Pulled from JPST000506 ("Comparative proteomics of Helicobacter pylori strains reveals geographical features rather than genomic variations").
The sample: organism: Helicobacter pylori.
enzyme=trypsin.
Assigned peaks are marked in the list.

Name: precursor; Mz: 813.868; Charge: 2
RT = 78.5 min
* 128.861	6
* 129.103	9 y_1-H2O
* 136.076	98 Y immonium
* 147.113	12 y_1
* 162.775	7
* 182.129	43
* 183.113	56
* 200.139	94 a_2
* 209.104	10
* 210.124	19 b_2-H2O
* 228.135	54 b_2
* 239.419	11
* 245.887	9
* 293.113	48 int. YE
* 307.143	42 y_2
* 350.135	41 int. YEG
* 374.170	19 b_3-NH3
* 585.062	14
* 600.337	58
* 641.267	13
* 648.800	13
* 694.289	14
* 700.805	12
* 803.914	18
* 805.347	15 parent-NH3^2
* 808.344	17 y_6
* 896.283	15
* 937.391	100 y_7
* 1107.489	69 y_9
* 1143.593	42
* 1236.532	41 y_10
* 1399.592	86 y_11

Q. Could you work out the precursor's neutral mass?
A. Using (m/z − 1.00728) × 2, the mass is 1625.721 Da.

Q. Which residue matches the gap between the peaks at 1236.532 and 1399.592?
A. With a residue mass of 163.063, tyrosine (Y) matches the gap of 163.060.

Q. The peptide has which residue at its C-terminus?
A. Lysine, written K.

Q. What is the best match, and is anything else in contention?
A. {"QVYEGIENC[+57.0215]NLC[+57.0215]K": "near certain"}

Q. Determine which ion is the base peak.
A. Ion y_7 is the peak at m/z 937.391: the last 7 residues (ENCNLCK), charge 1+.